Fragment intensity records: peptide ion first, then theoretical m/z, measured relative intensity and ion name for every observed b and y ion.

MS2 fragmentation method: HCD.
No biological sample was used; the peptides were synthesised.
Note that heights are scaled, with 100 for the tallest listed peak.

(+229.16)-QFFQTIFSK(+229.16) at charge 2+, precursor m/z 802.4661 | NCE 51
<peaks>
> [358.23] 100 (b1)
> [376.28] 15 (y1)
> [463.31] 16 (y2)
> [505.30] 52 (b2)
> [610.38] 15 (y3)
> [652.37] 25 (b3)
> [723.46] 4 (y4)
> [780.42] 21 (b4)
> [824.51] 2 (y5)
> [881.47] 5 (b5)
</peaks>

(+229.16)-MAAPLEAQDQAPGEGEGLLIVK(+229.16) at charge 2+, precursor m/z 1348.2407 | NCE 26
<peaks>
> [376.28] 100 (y1)
> [475.34] 67 (y2)
> [503.28] 100 (b3)
> [842.46] 33 (b6)
> [1097.10] 33 (y19(2+))
> [1156.59] 67 (b9)
> [1284.65] 33 (b10)
> [1340.80] 100 (y11)
> [1355.68] 100 (b11)
</peaks>

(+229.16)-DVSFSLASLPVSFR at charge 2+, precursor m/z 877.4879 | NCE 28
<peaks>
> [175.12] 26 (y1)
> [345.20] 60 (b1)
> [444.27] 52 (b2)
> [531.30] 31 (b3)
> [605.34] 56 (y5)
> [678.37] 27 (b4)
> [718.42] 16 (y6)
> [765.40] 27 (b5)
> [805.46] 24 (y7)
> [876.49] 44 (y8)
> [878.48] 100 (b6)
> [949.52] 27 (b7)
> [989.58] 15 (y9)
> [1036.55] 30 (b8)
> [1076.61] 36 (y10)
> [1149.64] 35 (b9)
> [1223.68] 16 (y11)
> [1310.71] 50 (y12)
> [1409.78] 26 (y13)
</peaks>

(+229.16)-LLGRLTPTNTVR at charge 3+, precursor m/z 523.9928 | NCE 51
<peaks>
> [175.12] 100 (y1)
> [274.19] 15 (y2)
> [335.23] 22 (b4(2+))
> [343.25] 83 (b1)
> [344.19] 2 (y6(2+))
> [375.24] 8 (y3)
> [391.78] 3 (b5(2+))
> [442.30] 15 (b6(2+))
> [456.34] 40 (b2)
> [489.28] 12 (y4)
> [490.83] 1 (b7(2+))
> [513.36] 29 (b3)
> [541.35] 9 (b8(2+))
> [590.33] 19 (y5)
> [598.37] 7 (b9(2+))
> [669.46] 1 (b4)
> [687.38] 32 (y6)
> [788.43] 7 (y7)
> [901.51] 6 (y8)
</peaks>

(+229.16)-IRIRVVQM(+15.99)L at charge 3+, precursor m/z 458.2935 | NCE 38
<peaks>
> [132.10] 27 (y1)
> [250.18] 12 (b2(2+))
> [279.14] 4 (y2)
> [343.25] 5 (b1)
> [384.77] 18 (b4(2+))
> [434.31] 7 (b5(2+))
> [483.84] 64 (b6(2+))
> [547.87] 100 (b7(2+))
> [621.39] 2 (b8(2+))
> [966.68] 2 (b6)
</peaks>

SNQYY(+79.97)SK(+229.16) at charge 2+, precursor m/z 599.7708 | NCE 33
<peaks>
> [202.08] 29 (b2)
> [330.14] 31 (b3)
> [376.28] 50 (y1)
> [435.20] 26 (y4(2+))
> [463.31] 92 (y2)
> [493.20] 8 (b4)
> [499.23] 16 (y5(2+))
> [706.34] 100 (y3)
> [869.40] 65 (y4)
</peaks>

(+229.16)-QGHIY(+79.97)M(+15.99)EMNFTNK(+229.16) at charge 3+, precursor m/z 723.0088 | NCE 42
<peaks>
> [120.08] 8 (imm. F)
> [276.66] 51 (b3(2+))
> [333.20] 28 (b4(2+))
> [358.23] 14 (b1)
> [376.28] 30 (y1)
> [415.25] 24 (b2)
> [454.72] 100 (b5(2+))
> [490.32] 29 (y2)
> [528.23] 5 (b6(2+))
> [552.31] 90 (b3)
> [591.37] 31 (y3)
> [592.75] 3 (b7(2+))
> [665.39] 17 (b4)
> [738.43] 9 (y4)
> [852.48] 5 (y5)
> [908.42] 6 (b5)
</peaks>

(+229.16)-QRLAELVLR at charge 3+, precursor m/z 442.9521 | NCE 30
<peaks>
> [175.12] 62 (y1)
> [257.67] 38 (b2(2+))
> [288.20] 12 (y2)
> [387.27] 25 (y3)
> [414.25] 50 (b5(2+))
> [470.79] 62 (b6(2+))
> [500.36] 50 (y4)
> [520.33] 100 (b7(2+))
> [576.87] 38 (b8(2+))
> [629.40] 38 (y5)
> [700.44] 38 (y6)
> [813.52] 25 (y7)
> [940.58] 12 (b6)
</peaks>